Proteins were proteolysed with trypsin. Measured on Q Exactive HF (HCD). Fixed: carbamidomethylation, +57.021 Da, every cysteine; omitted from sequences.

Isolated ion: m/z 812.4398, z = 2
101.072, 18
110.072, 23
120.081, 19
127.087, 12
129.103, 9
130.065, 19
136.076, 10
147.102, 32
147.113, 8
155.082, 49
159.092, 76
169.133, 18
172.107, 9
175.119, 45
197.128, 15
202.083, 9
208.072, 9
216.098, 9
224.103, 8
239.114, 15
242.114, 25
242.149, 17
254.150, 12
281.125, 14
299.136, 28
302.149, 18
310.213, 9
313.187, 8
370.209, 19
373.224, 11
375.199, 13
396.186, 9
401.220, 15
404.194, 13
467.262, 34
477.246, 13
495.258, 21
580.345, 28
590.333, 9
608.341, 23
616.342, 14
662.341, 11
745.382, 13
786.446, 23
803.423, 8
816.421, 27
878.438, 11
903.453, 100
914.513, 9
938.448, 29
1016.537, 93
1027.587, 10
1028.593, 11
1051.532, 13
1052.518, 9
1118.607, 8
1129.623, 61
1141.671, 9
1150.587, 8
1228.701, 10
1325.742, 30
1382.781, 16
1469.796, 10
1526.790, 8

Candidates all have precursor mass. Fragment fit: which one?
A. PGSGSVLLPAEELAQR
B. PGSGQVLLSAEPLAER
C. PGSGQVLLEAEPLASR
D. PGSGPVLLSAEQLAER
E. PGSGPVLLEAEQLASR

Answer: D
Ion matches (b and y): 11 for A, 9 for B, 8 for C, 17 for D and 15 for E.

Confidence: almost certain
Peak identities: Q immonium at 101.072, a2 at 127.087, b2 at 155.082, internal-PV-CO at 169.133, y1 at 175.119, internal-PV at 197.128, internal-GSG at 202.083, b3-H2O at 224.103, b3 at 242.114, internal-QL at 242.149, internal-GPV at 254.150, b4-H2O at 281.125, b4 at 299.136, internal-PVL at 310.213, internal-QLA at 313.187, y3 at 375.199, b5 at 396.186, a6 at 467.262, b6-H2O at 477.246, b6 at 495.258, a7 at 580.345, b7-H2O at 590.333, b7 at 608.341, y5 at 616.342, y6 at 745.382, y7 at 816.421, y8 at 903.453, y9 at 1016.537, y10 at 1129.623, y11 at 1228.701, y12 at 1325.742, y14 at 1469.796